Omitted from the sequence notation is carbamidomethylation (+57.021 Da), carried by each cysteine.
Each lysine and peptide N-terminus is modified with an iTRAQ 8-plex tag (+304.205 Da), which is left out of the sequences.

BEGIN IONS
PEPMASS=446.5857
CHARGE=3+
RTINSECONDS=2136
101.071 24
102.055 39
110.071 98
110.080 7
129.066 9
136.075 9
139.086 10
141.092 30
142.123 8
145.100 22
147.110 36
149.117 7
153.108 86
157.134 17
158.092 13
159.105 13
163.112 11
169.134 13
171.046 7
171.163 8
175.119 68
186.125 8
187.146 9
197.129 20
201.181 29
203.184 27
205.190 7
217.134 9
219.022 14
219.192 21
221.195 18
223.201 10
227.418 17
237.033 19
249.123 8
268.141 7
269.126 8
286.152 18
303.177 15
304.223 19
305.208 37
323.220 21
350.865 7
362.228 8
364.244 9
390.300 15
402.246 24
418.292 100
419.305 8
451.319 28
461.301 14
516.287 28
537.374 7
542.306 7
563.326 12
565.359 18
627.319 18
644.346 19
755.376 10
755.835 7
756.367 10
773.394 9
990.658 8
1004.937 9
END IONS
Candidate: LFEQNVQR (0.99)
Modifications: only the fixed ones
Calculated mass: 1336.7406 Da
Explained intensity: 35%
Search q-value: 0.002
Order taken from the database: none
Peak annotations: {"101.071": "immonium Q", "102.055": "immonium E", "158.092": "y1-NH3", "175.119": "y1", "286.152": "y2-NH3", "303.177": "y2", "390.300": "a1", "402.246": "y3", "418.292": "b1", "516.287": "y4", "537.374": "a2", "565.359": "b2", "627.319": "y5-NH3", "644.346": "y5", "755.376": "y6-H2O", "756.367": "y6-NH3", "773.394": "y6"}

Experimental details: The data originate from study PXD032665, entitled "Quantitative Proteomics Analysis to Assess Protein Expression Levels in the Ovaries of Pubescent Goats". Taxon: Capra hircus. Conditions of this sample: strain: Anhui white goat; material: ovary; itraq mix: prepubertal and pubertal ovaries. Proteins were cut into peptides with trypsin. Spectrometer: Q Exactive HF.